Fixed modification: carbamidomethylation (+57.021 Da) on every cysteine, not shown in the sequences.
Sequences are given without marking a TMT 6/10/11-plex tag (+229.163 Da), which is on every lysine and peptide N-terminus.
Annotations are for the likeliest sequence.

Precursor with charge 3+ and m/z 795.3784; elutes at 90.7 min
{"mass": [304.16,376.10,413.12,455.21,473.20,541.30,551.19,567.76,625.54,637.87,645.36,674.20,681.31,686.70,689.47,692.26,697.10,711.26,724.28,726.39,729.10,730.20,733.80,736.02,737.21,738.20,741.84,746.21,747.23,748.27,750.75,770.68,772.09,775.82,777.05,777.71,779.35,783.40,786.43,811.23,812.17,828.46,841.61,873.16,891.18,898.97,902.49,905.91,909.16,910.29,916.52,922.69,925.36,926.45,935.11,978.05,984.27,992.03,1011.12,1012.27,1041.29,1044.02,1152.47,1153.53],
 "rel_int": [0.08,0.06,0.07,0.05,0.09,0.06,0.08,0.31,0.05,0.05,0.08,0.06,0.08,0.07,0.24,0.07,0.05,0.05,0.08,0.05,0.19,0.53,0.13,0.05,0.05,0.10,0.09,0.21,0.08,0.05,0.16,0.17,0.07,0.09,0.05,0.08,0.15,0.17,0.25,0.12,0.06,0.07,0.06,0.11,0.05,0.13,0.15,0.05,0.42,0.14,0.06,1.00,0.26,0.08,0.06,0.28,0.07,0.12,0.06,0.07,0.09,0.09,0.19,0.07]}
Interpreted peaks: {"304.16": "y2 +ER", "645.36": "y5 +PMI", "909.16": "y7 +PS(ph)", "455.21": "y7^2+", "567.76": "y9^2+ +PQ", "686.70": "y11^2+ +GT(ph)", "730.20": "y12^2+ +S", "828.46": "y14^2+ +PV", "922.69": "y16^2+ +ST", "541.30": "b3 +TPI", "925.36": "b7", "1012.27": "b8 +S", "674.20": "b11^2+ +GT(ph)P", "1041.29": "b17^2+", "811.23": "y7-H3PO4", "891.18": "y7-H2O", "637.87": "y11-H3PO4^2+", "681.31": "y12-H3PO4^2+", "770.68": "y13-H2O^2+", "873.16": "y16-H3PO4^2+", "711.26": "b5-H2O", "1152.47": "b10-H3PO4", "689.47": "b12-H3PO4^2+", "777.71": "b13-H2O^2+", "992.03": "b17-H3PO4^2+", "729.10": "b5 or b12-H2O^2+", "738.20": "b12^2+ or b13-H3PO4^2+", "779.35": "y14-H3PO4^2+ or y13^2+", "910.29": "y7 M+1", "926.45": "b7 M+1", "1153.53": "b10-H3PO4 M+1"}
Proposed peptide: TPISTPVSGT(ph)PQPS(ph)PMIER (fairly confident) / TPISTPVS(ph)GTPQPS(ph)PMIER (doubtful)
The fragments leave the site open.
Modified residues: phosphorylation on T10 and phosphorylation on S14
Error: +1.5 ppm
From protein: BAR/IMD domain-containing adapter protein 2-like 1 (Baiap2l1, Q9DBJ3)
Observed mass: 2383.113 Da
Order not shown by the fragments: T1-I3, S4-T5, P6-V7, G9-T10, P13-S14, P15-I17, E18-R19

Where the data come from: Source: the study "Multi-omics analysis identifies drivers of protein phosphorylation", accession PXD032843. The origin of the sample is Mus musculus. Sample conditions: strain: Collaborative Cross strains (mixed in multiplex); material: liver; treatment: fasted 6 hours; extract: Fe-NTA phosphopeptide enrichment; multiplexed samples: male and female mice of 58 Collaborative Cross strains plus pooled reference. Enzymatic digestion was performed using trypsin. Ions fragmented via CID. Low-resolution MS/MS; allow 0.5 m/z on fragment masses.